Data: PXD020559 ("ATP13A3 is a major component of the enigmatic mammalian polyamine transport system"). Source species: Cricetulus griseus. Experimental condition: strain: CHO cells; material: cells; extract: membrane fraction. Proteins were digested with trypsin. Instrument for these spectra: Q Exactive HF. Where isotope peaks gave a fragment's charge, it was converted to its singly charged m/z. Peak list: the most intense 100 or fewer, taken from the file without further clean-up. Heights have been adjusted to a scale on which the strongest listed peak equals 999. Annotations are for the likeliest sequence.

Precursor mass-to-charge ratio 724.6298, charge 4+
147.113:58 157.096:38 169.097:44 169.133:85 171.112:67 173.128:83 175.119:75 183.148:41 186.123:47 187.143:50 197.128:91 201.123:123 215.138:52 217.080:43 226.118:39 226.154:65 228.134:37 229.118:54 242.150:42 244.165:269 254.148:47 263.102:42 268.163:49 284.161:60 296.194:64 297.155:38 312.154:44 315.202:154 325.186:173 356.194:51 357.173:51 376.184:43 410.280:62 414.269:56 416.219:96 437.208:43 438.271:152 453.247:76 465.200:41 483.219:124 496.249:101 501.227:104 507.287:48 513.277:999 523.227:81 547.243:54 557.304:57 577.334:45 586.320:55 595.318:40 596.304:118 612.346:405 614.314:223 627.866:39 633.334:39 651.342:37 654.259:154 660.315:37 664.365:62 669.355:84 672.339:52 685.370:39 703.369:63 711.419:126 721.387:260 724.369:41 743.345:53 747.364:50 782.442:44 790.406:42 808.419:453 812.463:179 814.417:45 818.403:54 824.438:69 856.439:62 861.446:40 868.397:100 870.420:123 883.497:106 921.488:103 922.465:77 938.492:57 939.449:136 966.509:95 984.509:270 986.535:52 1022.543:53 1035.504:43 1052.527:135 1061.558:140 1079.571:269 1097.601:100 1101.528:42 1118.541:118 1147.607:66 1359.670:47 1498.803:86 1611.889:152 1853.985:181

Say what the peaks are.
147.113 [y1] | 171.112 [b2] | 226.118 [int GAP] | 226.154 [y2-H2O] | 242.150 [b3] | 244.165 [y2] | 268.163 [int APV] | 284.161 [int PVS] | 315.202 [y3] | 325.186 [int GAPV] | 376.184 [int DLF] | 414.269 [y4] | 438.271 [b5] | 507.287 [b6-H2O] | 577.334 [y5] | 651.342 [b8-H2O] | 664.365 [y6] | 669.355 [b8] | 721.387 [y7] | 782.442 [b9] | 790.406 [y8-H2O] | 808.419 [y8] | 1022.543 [y10] | 1061.558 [y11-H2O] | 1079.571 [y11] | 1359.670 [b14]

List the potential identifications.
1. LGAPVSSGLSDLFDLTSGVGTLSGSYVAPK (0.99)

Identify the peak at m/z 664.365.
m/z 664.365 corresponds to y6, i.e. the last 6 residues (SYVAPK), charge 1+.

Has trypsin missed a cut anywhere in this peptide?
Missed cleavages: none.